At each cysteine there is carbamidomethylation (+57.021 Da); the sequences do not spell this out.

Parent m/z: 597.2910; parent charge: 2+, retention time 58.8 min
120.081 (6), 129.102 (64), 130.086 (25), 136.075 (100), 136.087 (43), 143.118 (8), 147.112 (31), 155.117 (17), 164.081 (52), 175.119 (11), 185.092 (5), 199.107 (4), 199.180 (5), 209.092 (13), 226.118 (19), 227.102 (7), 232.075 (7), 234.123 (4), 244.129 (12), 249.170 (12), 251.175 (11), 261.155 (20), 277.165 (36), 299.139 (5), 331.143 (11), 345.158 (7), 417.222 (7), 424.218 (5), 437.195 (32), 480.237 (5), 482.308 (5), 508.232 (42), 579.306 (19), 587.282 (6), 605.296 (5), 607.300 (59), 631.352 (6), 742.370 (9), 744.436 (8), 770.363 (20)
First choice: (+26)-HLCAVYYNK
Chance of being right: 90%
Modified residues: an acetaldehyde adduct on the N-terminus
Theoretical neutral mass: 1192.5699 Da
Bonds covered: 8 of 8
From protein: Phenylalanine--tRNA ligase beta subunit (FARSB, Q9NSD9)
Protein positions: 496-504
Protein's organism: Homo sapiens
Fragment assignments:
mz,ion
147.112,y1
261.155,y2
424.218,y3
587.282,y4
164.081,b1
277.165,b2
437.195,b3
508.232,b4
607.300,b5
770.363,b6
129.102,y1-H2O
130.086,y1-NH3
244.129,y2-NH3
136.087,a1
249.170,a2
480.237,a4
579.306,a5
742.370,a6
232.075,CA internal
331.143,CAV internal
345.158,LCA internal
136.075,immonium Y

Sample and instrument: Source organism: Homo sapiens. Conditions of this sample: strain: OCI-AML5; material: cells. The protease here was trypsin. How were the spectra acquired? On Q Exactive HF, using HCD.